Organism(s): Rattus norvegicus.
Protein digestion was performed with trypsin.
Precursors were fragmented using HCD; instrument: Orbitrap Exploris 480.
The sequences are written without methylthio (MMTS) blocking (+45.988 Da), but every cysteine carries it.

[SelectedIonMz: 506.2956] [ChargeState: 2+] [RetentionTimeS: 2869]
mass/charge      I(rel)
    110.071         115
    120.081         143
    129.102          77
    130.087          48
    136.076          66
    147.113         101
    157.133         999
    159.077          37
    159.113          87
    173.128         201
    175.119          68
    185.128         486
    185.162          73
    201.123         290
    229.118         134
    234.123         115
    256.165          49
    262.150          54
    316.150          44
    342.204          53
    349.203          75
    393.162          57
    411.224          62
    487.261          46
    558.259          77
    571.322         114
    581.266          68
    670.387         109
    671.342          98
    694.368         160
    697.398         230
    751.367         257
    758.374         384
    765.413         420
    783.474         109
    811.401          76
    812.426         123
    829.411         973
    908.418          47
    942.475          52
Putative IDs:
* DILVLSSHK 99%
PTMs: none | Precursor mass error: +0.6 ppm | Backbone bonds with an ion: 4 of 8 | Observed mass: 1010.577 Da | Order taken from the database: D1-I2, L5-H8
Ion assignments: 147.113 y1, 571.322 y5, 670.387 y6, 783.474 y7, 229.118 b2, 342.204 b3, 129.102 y1-H2O, 130.087 y1-NH3, 201.123 a2, 110.071 Imm-H